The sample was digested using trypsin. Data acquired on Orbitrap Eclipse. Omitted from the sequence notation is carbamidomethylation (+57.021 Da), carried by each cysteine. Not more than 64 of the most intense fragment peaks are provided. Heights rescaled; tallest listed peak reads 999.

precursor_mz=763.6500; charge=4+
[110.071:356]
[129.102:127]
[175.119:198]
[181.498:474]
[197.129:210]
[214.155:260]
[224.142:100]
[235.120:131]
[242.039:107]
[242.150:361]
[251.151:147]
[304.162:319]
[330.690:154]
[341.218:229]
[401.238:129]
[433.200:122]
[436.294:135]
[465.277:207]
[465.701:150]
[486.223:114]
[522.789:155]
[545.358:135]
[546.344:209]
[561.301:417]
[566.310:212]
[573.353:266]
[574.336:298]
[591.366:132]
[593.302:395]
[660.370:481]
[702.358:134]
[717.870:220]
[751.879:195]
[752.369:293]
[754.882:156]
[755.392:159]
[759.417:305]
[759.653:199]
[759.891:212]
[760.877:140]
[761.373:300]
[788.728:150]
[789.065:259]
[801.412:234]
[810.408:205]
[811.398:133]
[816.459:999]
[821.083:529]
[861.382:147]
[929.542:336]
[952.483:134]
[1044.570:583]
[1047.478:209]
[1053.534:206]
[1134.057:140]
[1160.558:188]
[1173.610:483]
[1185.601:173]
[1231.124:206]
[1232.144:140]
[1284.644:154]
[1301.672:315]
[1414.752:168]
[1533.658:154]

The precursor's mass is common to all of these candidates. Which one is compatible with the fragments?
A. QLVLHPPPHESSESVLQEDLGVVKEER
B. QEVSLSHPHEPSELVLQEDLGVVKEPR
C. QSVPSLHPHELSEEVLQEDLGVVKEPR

Option A, QLVLHPPPHESSESVLQEDLGVVKEER. b and y ions matched to peaks: 22 for A, 1 for B and 1 for C.

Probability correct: 99%
Peak annotations:
* 110.071 = imm H
* 175.119 = y1
* 214.155 = a2
* 224.142 = b2-H2O
* 235.120 = HP internal
* 242.150 = b2
* 251.151 = LH internal
* 304.162 = y2
* 330.690 = y5²⁺
* 341.218 = b3
* 433.200 = y3
* 436.294 = b4-H2O
* 465.277 = y8²⁺
* 486.223 = LQED internal
* 522.789 = y9²⁺
* 561.301 = y4
* 566.310 = b10-NH3²⁺
* 573.353 = b5-H2O
* 574.336 = b5-NH3
* 591.366 = b5
* 660.370 = y5
* 760.877 = b14-H2O²⁺
* 761.373 = b14-NH3²⁺
* 788.728 = y21³⁺
* 789.065 = y21³⁺ M+1
* 810.408 = b15-H2O²⁺
* 816.459 = y7
* 821.083 = y22³⁺
* 929.542 = y8
* 952.483 = y17²⁺
* 1044.570 = y9
* 1134.057 = y20²⁺
* 1173.610 = y10
* 1231.124 = y22²⁺
* 1284.644 = y11-NH3
* 1301.672 = y11
* 1414.752 = y12